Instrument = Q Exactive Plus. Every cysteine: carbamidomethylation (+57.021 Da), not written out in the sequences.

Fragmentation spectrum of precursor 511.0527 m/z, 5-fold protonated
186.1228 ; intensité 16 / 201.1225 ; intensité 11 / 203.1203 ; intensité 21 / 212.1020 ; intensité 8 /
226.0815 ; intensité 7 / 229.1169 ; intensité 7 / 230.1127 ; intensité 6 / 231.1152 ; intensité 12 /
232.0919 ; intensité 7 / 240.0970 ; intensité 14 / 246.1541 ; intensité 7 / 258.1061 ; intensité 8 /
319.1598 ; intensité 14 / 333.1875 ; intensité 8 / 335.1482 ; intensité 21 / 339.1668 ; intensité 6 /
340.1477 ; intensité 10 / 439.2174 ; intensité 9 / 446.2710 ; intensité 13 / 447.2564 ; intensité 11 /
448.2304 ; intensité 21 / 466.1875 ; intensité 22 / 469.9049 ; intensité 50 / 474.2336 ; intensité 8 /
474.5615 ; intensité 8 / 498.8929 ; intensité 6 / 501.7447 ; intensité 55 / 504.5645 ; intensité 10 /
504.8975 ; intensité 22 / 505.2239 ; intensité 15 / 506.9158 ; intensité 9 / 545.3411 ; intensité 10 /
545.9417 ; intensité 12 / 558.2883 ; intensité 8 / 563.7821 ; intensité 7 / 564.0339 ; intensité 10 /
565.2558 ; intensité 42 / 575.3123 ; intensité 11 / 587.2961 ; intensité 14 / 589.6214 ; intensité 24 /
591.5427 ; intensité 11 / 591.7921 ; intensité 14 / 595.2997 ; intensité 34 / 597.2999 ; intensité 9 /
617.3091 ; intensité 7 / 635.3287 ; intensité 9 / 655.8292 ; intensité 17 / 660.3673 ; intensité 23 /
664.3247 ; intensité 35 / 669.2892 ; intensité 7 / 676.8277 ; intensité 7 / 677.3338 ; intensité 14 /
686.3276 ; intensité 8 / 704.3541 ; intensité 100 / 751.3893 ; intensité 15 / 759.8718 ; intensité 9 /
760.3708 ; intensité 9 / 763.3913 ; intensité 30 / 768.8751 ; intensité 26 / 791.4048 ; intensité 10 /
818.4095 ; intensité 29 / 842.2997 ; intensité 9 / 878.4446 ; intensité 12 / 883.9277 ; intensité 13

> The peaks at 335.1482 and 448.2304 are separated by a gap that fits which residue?
The observed gap, 113.0822, agrees with the residue mass of leucine or isoleucine (L/I), 113.0841.

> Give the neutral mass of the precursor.
Subtract 1.00728 from the m/z and multiply the result by 5: 2550.227 Da.

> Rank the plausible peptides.
GNQSGKNVMVEPHRHEGVFICR
Probability correct: 99%

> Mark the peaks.
704.3541 -> y_11^2; 469.9049 -> y_11^3; 595.2997 -> y_4; 818.4095 -> y_13^2; 768.8751 -> y_12^2; 589.6214 -> y_14^3; 335.1482 -> y_2; 448.2304 -> y_3; 203.1203 -> VM-28 internal; 655.8292 -> y_10^2; 186.1228 -> GK internal; 751.3893 -> y_6; 587.2961 -> y_9^2; 883.9277 -> y_14^2; 545.9417 -> y_13^3; 231.1152 -> VM internal; 201.1225 -> VE-28 internal; 760.3708 -> y_12-18^2 isotope; 759.8718 -> y_12-18^2; 229.1169 -> VE internal; 669.2892 -> b_7-17

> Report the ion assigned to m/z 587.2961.
The peak at m/z 587.2961 is assigned to y_9^2, which represents the last 9 residues (RHEGVFICR), charge 2+.

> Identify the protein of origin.
rRNA 2'-O-methyltransferase fibrillarin (Fbl, P35550), residues 85 to 106.